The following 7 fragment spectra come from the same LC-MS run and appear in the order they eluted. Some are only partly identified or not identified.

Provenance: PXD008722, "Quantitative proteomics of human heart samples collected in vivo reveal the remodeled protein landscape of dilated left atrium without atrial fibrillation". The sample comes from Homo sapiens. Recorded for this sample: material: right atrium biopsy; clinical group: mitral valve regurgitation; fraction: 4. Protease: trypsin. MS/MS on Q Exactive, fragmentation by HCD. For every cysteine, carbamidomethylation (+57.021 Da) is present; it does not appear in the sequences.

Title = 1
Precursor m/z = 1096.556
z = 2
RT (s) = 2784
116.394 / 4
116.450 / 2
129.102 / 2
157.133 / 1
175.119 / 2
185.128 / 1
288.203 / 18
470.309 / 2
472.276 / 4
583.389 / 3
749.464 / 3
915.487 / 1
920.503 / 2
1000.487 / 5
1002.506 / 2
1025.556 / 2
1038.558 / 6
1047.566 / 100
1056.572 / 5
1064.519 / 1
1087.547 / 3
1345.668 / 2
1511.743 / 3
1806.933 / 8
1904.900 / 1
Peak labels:
175.119,y1 +R
288.203,y2 +I
915.487,y9
1002.506,y10 +S
1345.668,y15
470.309,b4
583.389,b5 +L
1904.900,b20
1511.743,y17-H3PO4
749.464,b7-H3PO4
1806.933,b20-H3PO4
1000.487,b21-H2O++
1047.566,p-H3PO4++
1087.547,p-H2O++
Peptide: TVIRLPS[+79.9663]GSGAASPTGSAVDIR
Match confidence: 0.85
Molecular formula: C89H155N28O34P | Protein match: Neuroblast differentiation-associated protein AHNAK (AHNAK, Q09666) | Protein's organism: Homo sapiens | Observed mass: 2191.097 Da

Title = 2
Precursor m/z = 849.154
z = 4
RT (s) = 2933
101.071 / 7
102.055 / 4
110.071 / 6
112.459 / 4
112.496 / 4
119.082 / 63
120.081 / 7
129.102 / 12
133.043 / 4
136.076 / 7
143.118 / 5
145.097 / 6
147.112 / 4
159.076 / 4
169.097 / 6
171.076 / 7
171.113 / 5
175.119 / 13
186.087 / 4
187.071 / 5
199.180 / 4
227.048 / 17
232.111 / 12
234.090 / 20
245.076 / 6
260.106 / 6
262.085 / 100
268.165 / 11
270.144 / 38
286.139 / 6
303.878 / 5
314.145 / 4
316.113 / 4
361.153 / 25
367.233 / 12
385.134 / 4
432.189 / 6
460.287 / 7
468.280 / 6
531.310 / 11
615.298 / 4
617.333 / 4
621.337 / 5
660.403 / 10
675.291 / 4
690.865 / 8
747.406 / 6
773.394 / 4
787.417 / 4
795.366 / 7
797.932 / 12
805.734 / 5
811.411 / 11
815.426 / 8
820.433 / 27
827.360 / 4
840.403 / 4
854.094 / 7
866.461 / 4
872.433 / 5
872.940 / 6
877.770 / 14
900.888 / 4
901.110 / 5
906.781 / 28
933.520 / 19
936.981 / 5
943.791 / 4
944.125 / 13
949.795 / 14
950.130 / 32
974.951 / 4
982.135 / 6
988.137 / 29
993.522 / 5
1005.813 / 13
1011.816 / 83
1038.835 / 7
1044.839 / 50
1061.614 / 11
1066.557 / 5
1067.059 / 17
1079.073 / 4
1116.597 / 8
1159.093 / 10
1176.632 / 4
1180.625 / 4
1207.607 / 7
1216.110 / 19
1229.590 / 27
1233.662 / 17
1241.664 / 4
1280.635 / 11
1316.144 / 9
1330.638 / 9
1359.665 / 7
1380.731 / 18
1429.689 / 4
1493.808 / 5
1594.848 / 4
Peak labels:
175.119,y1 +R
460.287,y4 +ATL
660.403,y6 +TV
820.433,y7 +C
933.520,y8 +L
1061.614,y9 +K
531.310,y9++
1176.632,y10 +D
1233.662,y11 +G
617.333,y11++
1380.731,y12 +F
690.865,y12++
1493.808,y13 +L
747.406,y13++
1594.848,y14 +T
797.932,y14++
866.461,y15++ +H
1079.073,y19++
1159.093,y20++ +C
1216.110,y21++ +N
1280.635,y22++ +E
854.094,y22+++
1316.144,y23++ +A
877.770,y23+++
1359.665,y24++ +S
906.781,y24+++
949.795,y25+++ +E
988.137,y26+++ +D
1011.816,y27+++ +A
1044.839,y28+++ +V
262.085,b2 +TC
361.153,b3 +V
432.189,b4 +A
1207.607,y21-NH3++
234.090,a2
143.118,int VA-CO
159.076,int SA
171.113,int VA
187.071,int AD
232.111,int CV-CO
245.076,int DE
260.106,int CV
286.139,int VAD
316.113,int ADE
102.055,imm E
110.071,imm H
120.081,imm F
133.043,imm C(cam)
950.130,y25+++ iso1
Peptide: TCVADESAENCD[-18.0106]KSLHTLFGDKLCTVATLR
Match confidence: 0.70
Lower-ranked matches: TCVADESAENCDKS[-18.0106]LHTLFGDKLCTVATLR [0.15]
Too few site-determining ions to place the modification firmly.
Protein match: Albumin (ALB, P02768) | Protein's organism: Homo sapiens | Observed mass: 3392.587 Da

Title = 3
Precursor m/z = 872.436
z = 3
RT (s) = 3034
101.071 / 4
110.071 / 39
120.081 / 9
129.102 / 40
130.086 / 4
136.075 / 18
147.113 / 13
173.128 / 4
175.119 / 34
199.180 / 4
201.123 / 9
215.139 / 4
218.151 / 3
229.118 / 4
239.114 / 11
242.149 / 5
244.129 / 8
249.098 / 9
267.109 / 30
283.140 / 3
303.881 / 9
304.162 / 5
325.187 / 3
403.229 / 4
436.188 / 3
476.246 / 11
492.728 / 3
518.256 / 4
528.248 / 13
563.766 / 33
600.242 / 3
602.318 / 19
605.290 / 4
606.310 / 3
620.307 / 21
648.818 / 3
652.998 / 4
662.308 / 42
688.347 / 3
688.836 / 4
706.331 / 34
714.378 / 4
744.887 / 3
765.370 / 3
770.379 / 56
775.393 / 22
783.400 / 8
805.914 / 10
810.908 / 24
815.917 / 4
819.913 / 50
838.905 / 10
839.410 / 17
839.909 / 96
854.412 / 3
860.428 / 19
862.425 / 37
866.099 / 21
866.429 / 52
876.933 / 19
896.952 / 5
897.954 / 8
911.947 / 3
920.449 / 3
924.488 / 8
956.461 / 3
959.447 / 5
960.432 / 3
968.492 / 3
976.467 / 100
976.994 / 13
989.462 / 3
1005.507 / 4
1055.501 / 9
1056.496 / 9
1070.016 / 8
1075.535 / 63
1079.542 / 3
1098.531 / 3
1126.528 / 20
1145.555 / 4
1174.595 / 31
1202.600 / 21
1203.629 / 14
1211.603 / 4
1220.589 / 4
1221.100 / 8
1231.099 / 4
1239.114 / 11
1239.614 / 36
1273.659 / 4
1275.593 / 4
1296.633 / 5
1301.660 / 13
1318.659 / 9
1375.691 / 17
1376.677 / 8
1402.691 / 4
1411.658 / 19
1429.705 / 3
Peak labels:
175.119,y1 +R
304.162,y2 +E
476.246,y4 +TA
605.290,y5 +E
662.308,y6 +G
775.393,y7 +L
862.425,y8 +S
976.467,y9 +N
1075.535,y10 +V
1203.629,y11 +K
602.318,y11++
1318.659,y12 +D
1375.691,y13 +G
688.347,y13++
744.887,y14++ +L
815.917,y16++ +AA
1174.595,y22++
783.400,y22+++
1239.114,y23++ +E
267.109,b2 +HE
600.242,b5 +GFE
436.188,b7++ +RD
492.728,b8++ +L
528.248,b9++ +A
1126.528,b10 +A
563.766,b10++
1239.614,b11 +L
620.307,b11++
1296.633,b12 +G
648.818,b12++
1411.658,b13 +D
706.331,b13++
770.379,b14++ +K
819.913,b15++ +V
876.933,b16++ +N
920.449,b17++ +S
976.994,b18++ +L
1005.507,b19++ +G
1070.016,b20++ +E
1220.589,b23++ +TAE
959.447,y9-NH3
249.098,b2-H2O
810.908,b15-H2O++
911.947,b17-NH3++
239.114,a2
1098.531,a10
866.099,p-H2O+++
866.429,p-NH3+++
173.128,int SL-CO
201.123,int SL
229.118,int DL
242.149,int ALG
244.129,int DK
110.071,imm H
120.081,imm F
1221.100,b23++ iso1
Peptide: HEGFERDLAALGDKVNSLGETAER isolated at M+1
Match confidence: 0.99
Molecular formula: C110H176N34O40 | Protein match: Spectrin alpha chain, non-erythrocytic 1 (SPTAN1, Q13813) | Protein's organism: Homo sapiens | Observed mass: 2614.286 Da (M+1 peak)

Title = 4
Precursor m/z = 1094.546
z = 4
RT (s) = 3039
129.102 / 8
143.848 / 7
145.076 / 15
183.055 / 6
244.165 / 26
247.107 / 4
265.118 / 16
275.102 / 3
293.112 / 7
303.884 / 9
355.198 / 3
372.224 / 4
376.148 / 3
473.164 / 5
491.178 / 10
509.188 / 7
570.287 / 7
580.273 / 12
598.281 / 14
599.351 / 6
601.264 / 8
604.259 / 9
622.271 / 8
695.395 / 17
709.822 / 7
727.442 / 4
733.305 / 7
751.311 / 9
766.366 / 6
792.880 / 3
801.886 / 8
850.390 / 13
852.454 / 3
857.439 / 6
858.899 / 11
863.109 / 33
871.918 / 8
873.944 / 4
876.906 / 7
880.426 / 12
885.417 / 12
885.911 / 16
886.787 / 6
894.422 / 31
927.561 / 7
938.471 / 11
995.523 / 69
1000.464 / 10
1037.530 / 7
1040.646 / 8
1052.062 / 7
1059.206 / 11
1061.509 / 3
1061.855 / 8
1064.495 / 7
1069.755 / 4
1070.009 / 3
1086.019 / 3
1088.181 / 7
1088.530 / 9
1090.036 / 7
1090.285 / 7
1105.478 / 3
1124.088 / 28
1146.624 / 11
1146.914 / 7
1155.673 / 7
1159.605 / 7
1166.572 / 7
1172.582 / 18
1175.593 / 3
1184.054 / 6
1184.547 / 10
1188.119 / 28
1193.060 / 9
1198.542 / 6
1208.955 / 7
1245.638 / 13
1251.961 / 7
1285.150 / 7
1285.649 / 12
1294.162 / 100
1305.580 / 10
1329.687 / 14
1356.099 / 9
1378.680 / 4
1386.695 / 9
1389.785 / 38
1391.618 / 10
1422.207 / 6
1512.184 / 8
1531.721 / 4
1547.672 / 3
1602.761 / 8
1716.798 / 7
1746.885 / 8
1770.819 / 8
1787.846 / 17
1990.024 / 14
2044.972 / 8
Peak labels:
244.165,y2 +PK
372.224,y3 +Q
599.351,y5 +NI
727.442,y6 +K
927.561,y8 +SL
1040.646,y9 +L
1155.673,y10 +D
1389.785,y12 +PH
695.395,y12++
1990.024,y17
995.523,y17++
1052.062,y18++ +L
1124.088,y20++ +GS
1159.605,y21++ +A
1188.119,y22++ +G
1245.638,y23++ +D
1294.162,y24++ +P
863.109,y24+++
1329.687,y25++ +A
886.787,y25+++
1386.695,y26++ +N
1422.207,y27++ +A
1175.593,y33+++
293.112,b2 +EY
509.188,b4 +TD
622.271,b5 +L
751.311,b6 +E
850.390,b7 +V
709.822,b12++
1531.721,b13 +I
766.366,b13++
1602.761,b14 +A
801.886,b14++
1716.798,b15 +N
858.899,b15++
1787.846,b16 +A
894.422,b16++
1000.464,b18++ +PD
1064.495,b20++ +GA
1193.060,b23++ +GSL
129.102,y1-H2O
355.198,y3-NH3
938.471,y16-NH3++
1285.150,y24-H2O++
1285.649,y24-NH3++
275.102,b2-H2O
376.148,b3-H2O
491.178,b4-H2O
604.259,b5-H2O
733.305,b6-H2O
1184.547,b10-H2O
792.880,b14-H2O++
1770.819,b16-NH3
885.417,b16-H2O++
885.911,b16-NH3++
1184.054,b23-H2O++
265.118,a2
1090.036,p-NH3++++
601.264,int PCTEL
1090.285,p-NH3++++ iso1
Peptide: EYTDLEVSHKSEIANAPDGAGSLPCTELPHDLSLKNIQPK isolated at M+1
Match confidence: 0.99
Molecular formula: C189H301N51O66S | Protein match: Reticulon-4 (RTN4, Q9NQC3) | Protein's organism: Homo sapiens | Observed mass: 4374.155 Da (M+1 peak)

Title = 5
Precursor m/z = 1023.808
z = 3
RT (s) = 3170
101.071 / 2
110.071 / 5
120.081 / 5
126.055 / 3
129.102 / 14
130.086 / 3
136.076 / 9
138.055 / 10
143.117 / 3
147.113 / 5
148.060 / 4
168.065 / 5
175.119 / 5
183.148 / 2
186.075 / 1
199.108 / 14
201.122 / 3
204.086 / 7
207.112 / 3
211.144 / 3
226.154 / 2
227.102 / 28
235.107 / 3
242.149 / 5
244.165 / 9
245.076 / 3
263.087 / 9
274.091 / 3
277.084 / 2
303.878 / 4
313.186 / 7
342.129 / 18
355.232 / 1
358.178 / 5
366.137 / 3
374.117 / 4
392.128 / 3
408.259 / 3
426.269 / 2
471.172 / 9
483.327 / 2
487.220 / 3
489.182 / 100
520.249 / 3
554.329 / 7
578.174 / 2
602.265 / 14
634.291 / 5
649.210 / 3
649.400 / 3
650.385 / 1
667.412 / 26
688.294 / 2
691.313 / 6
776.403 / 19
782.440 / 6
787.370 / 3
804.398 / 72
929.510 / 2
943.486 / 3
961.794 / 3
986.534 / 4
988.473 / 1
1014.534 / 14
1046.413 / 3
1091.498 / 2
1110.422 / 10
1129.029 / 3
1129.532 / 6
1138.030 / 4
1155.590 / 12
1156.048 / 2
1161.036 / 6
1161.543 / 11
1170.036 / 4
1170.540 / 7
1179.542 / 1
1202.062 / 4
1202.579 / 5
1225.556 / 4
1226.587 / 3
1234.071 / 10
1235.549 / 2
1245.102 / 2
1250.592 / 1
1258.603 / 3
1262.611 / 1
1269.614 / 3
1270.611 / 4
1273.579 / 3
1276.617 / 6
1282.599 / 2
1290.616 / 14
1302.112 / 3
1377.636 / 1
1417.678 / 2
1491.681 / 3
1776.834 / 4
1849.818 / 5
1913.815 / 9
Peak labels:
148.060,y1 +E
263.087,y2 +D
392.128,y3 +E
489.182,y4 +P
602.265,y5 +L
1155.590,y10
1270.611,y11 +D
1417.678,y12 +F
520.249,b4
634.291,b5 +N
691.313,b6 +G
804.398,b7 +L
1014.534,b9 +PI
1290.616,b11 +M[+15.9949]E
1377.636,b12 +S
1491.681,b13 +N
1913.815,b16 +CFD
1170.036,b20++
1234.071,b21++ +Q
245.076,y2-H2O
374.117,y3-H2O
471.172,y4-H2O
787.370,b7-NH3
1273.579,b11-NH3
1849.818,b16-CH4SO
1161.036,b20-H2O++
1225.556,b21-NH3++
776.403,a7
986.534,a9
1262.611,a11
183.148,int LP-CO
199.108,int PE-CO
211.144,int LP
227.102,int PE
242.149,int IQ
277.084,int M[+15.9949]E
313.186,int PSK
342.129,int PED
355.232,int IQL
358.178,int PIM[+15.9949]
426.269,int PSKI
483.327,int KIQL
487.220,int PIM[+15.9949]E
554.329,int PSKIQ
667.412,int PSKIQL
688.294,int PIM[+15.9949]ESN
101.071,imm Q
120.081,imm F
136.076,imm Y
1161.543,b20-H2O++ iso1
1170.540,b20++ iso1
Peptide: YREANGLPIM[+15.9949]ESNCFDPSKIQLPEDE isolated at M+1
Match confidence: 0.99
Molecular formula: C131H202N34O47S2 | Protein match: NADH dehydrogenase [ubiquinone] 1 beta subcomplex subunit 11, mitochondrial (NDUFB11, Q9NX14) | Protein's organism: Homo sapiens | Observed mass: 3068.402 Da (M+1 peak)

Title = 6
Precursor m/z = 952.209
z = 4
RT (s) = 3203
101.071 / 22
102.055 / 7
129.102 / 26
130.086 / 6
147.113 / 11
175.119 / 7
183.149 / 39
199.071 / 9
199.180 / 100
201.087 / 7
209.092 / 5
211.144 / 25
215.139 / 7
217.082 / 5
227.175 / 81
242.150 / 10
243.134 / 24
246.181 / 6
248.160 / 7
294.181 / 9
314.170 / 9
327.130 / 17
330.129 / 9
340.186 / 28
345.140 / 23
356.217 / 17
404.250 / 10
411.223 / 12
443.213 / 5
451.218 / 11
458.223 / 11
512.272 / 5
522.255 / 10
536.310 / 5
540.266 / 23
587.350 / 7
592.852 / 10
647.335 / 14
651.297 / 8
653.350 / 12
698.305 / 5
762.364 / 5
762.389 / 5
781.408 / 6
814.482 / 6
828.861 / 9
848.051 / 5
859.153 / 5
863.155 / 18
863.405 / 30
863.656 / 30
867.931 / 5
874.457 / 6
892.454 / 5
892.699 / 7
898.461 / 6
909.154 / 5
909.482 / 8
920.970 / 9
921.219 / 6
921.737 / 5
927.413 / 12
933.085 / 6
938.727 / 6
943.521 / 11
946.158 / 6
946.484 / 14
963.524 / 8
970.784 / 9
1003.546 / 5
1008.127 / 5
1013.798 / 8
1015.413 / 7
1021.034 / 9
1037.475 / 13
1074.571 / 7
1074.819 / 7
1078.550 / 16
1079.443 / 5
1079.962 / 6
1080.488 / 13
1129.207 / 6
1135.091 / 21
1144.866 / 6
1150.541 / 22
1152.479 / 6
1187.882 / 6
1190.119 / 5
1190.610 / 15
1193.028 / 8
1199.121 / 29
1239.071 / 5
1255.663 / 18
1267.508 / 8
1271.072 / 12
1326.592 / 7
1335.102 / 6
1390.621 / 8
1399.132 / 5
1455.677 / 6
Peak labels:
147.113,y1 +K
246.181,y2 +V
404.250,y4 +GT
647.335,y6 +NE
762.364,y7 +D
1152.479,y10 +M[+15.9949]NE
1267.508,y11 +D
698.305,y12++ +K
828.861,y14++ +FN
1015.413,y17++ +EED
1193.028,y20++ +NLK
1271.072,y22++ +GV
1335.102,y23++ +Q
1399.132,y24++ +Q
933.085,y24+++
1455.677,y25++ +I
970.784,y25+++
1013.798,y26+++ +E
1037.475,y27+++ +A
1080.488,y28+++ +E
1150.541,y30+++ +PL
863.155,y30++++
227.175,b2 +LL
356.217,b3 +E
129.102,y1-H2O
130.086,y1-NH3
1239.071,y22-CH4SO++
1326.592,y23-NH3++
1390.621,y24-NH3++
199.180,a2
314.170,int LEA
330.129,int EAE
340.186,int LEP
411.223,int PLEA
443.213,int LEAE
540.266,int PLEAE
653.350,int PLEAEI
101.071,imm Q
102.055,imm E
863.405,y30++++ iso1
863.656,y30++++ iso2
Peptide: LLEPLEAEIQQGVNLKEEDFNKDM[+15.9949]NEDNEGTVK isolated at M+1
Match confidence: 0.99
Molecular formula: C161H258N42O62S | Protein match: Dystrophin (DMD, P11532) | Protein's organism: Homo sapiens | Observed mass: 3804.807 Da (M+1 peak)

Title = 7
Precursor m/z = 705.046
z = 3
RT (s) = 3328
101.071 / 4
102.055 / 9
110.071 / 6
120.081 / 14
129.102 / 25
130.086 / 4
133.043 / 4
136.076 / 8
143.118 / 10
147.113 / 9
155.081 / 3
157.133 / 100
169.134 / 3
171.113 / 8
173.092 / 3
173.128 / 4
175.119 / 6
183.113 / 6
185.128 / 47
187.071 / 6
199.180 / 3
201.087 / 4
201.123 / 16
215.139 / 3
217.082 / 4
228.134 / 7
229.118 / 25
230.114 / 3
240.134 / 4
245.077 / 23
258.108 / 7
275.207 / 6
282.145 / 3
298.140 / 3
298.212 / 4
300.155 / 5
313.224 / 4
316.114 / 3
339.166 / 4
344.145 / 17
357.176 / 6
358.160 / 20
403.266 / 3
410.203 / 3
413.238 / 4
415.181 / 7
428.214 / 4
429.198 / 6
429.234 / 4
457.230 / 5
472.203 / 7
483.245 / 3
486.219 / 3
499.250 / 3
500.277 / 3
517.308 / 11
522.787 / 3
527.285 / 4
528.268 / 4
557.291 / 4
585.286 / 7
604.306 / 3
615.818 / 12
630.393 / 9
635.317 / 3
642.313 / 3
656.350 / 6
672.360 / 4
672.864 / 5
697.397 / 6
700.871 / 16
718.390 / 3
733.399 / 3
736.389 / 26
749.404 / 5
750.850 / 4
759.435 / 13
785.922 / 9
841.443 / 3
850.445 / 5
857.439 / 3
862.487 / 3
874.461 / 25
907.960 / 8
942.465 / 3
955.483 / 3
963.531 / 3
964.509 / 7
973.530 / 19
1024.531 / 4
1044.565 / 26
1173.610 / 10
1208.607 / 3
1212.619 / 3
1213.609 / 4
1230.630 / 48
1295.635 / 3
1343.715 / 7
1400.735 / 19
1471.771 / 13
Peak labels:
147.113,y1 +K
275.207,y2 +K
403.266,y3 +Q
517.308,y4 +N
630.393,y5 +L
759.435,y6 +E
874.461,y7 +D
973.530,y8 +V
1044.565,y9 +A
522.787,y9++
1173.610,y10 +E
1230.630,y11 +G
615.818,y11++
1343.715,y12 +L
672.360,y12++
1400.735,y13 +G
700.871,y13++
1471.771,y14 +A
736.389,y14++
785.922,y15++ +V
850.445,y16++ +E
907.960,y17++ +D
964.509,y18++ +L
185.128,b2 +AI
298.212,b3 +L
413.238,b4 +D
129.102,y1-H2O
130.086,y1-NH3
500.277,y4-NH3
857.439,y7-NH3
1212.619,y11-H2O
1213.609,y11-NH3
841.443,y16-H2O++
157.133,a2
143.118,int VA-CO
171.113,int VA
173.092,int EA-CO
187.071,int GE
201.087,int EA
201.123,int LD-CO
217.082,int DE-CO
228.134,int LN
229.118,int LD
245.077,int DE
258.108,int GEA
282.145,int EVA-H2O
300.155,int EVA
339.166,int ELN-H2O
344.145,int DEV
357.176,int ELN
358.160,int LDE
415.181,int DEVA
457.230,int LDEV
472.203,int DELN
101.071,imm Q
102.055,imm E
672.864,y12++ iso1
Peptide: AILDEVAGLGEAVDELNQKK isolated at M+1
Match confidence: 0.99
Molecular formula: C91H154N24O33 | Protein match: Nesprin-1 (SYNE1, Q8NF91) | Protein's organism: Homo sapiens | Observed mass: 2112.116 Da (M+1 peak)